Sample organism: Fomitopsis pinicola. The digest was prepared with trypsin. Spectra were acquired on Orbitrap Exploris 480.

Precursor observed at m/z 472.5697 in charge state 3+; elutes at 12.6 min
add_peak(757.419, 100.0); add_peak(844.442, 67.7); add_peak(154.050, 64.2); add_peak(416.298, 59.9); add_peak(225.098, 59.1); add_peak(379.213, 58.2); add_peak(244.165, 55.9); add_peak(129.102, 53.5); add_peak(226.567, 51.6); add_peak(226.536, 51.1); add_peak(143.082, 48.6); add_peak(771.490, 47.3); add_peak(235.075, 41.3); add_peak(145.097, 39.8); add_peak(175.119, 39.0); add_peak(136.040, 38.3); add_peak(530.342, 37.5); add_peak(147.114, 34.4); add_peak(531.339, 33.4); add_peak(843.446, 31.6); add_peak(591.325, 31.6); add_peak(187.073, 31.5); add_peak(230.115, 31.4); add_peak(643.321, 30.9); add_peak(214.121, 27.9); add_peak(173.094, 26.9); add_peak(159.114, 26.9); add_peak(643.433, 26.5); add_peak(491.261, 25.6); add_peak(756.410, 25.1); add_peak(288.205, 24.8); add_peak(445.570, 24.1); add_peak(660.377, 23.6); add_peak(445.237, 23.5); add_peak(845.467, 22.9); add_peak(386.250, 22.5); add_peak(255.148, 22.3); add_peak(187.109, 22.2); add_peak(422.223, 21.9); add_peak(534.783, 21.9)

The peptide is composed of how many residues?
12 residues long.

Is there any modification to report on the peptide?
Yes, namely oxidation on M2.

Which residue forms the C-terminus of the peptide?
Lysine, symbol K.

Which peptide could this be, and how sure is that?
#1 SM[+15.9949]ISHSPEDLRK 99%

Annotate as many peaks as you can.
| m/z | ion |
|---|---|
| 129.102 | y1-H2O |
| 147.114 | y1 |
| 235.075 | b2 |
| 379.213 | y6²⁺ |
| 416.298 | y3 |
| 491.261 | y8²⁺ |
| 534.783 | y9²⁺ |
| 591.325 | y10²⁺ |
| 660.377 | y5 |
| 757.419 | y6 |
| 844.442 | y7 |

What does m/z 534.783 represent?
m/z 534.783 is identified as y9²⁺, representing the last 9 residues (SHSPEDLRK), charge 2+.

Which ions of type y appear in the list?
y1, y3, y5, y6, y7, y8, y9 and y10.